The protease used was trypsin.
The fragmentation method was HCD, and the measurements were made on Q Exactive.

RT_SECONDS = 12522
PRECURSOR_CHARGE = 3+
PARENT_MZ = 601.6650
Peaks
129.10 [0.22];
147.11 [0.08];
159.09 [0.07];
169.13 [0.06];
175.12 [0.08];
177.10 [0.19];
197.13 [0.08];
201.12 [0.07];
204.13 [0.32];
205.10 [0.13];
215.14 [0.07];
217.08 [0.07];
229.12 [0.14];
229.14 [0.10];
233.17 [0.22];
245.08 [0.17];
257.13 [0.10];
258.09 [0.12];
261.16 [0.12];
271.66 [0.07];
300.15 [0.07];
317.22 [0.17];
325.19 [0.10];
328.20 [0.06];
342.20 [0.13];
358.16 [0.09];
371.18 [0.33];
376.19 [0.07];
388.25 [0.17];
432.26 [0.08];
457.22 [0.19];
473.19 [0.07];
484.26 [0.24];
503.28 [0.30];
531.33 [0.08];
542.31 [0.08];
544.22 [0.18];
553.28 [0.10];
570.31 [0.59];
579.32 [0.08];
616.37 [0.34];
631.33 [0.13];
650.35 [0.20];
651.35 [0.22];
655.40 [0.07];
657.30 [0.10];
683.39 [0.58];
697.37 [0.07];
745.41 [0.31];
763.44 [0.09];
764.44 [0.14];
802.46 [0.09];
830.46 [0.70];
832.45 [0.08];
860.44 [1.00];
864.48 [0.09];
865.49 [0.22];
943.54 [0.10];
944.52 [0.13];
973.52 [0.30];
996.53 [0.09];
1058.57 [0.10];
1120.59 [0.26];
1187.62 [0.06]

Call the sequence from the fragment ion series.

With m/z 601.6650 and charge 3+, the precursor has a neutral mass of 1801.973 Da.

y ladder, read from the C-terminal end, beginning with water plus a proton (19.018):
y1 147.11: +128.09 = K
y2 204.13: +57.02 = G
y3 317.22: +113.09 = L/I
y4 388.25: +71.03 = A
y5 503.28: +115.03 = D
y6 616.37: +113.09 = L/I
y7 745.41: +129.04 = E
y8 860.44: +115.03 = D
y9 973.52: +113.08 = L/I
y10 1120.59: +147.07 = F
Last y -> MH+ (whole peptide): 682.39 = a gap, not read here

The b ions, taken from the N-terminus, build up from a proton (1.007):
b 457.22: +456.21 = a gap, not read here
b 570.31: +113.09 = L/I
b 683.39: +113.08 = L/I
b 830.46: +147.07 = F
b 943.54: +113.08 = L/I
b 1058.57: +115.03 = D
b 1187.62: +129.05 = E

Together the steps give [gap 456.21]LLFLDELDALGK, with each open stretch written as its mass. L = Leu or Ile.

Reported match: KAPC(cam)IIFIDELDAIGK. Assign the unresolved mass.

KAPC(cam) accounts for the 456.21 gap (calc. 456.215).
The whole peptide comes to 1801.965 Da, against 1801.973 measured.

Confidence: 99%
Peak identities: 147.11 (y1), 204.13 (y2), 317.22 (y3), 388.25 (y4), 503.28 (y5), 616.37 (y6), 745.41 (y7), 860.44 (y8), 973.52 (y9), 1120.59 (y10), 457.22 (b4), 229.12 (b4^2), 570.31 (b5), 683.39 (b6), 342.20 (b6^2), 830.46 (b7), 943.54 (b8), 1058.57 (b9), 1187.62 (b10), 129.10 (y1-18), 553.28 (b5-17), 542.31 (a5), 655.40 (a6), 802.46 (a7), 217.08 (internal-DE-28), 233.17 (internal-IF-28), 245.08 (internal-DE), 258.09 (internal-PC(cam)), 261.16 (internal-IF), 300.15 (internal-LDA), 358.16 (internal-IDE), 371.18 (internal-PC(cam)I), 376.19 (internal-FID), 473.19 (internal-DELD), 484.26 (internal-PC(cam)II), 631.33 (internal-PC(cam)IIF)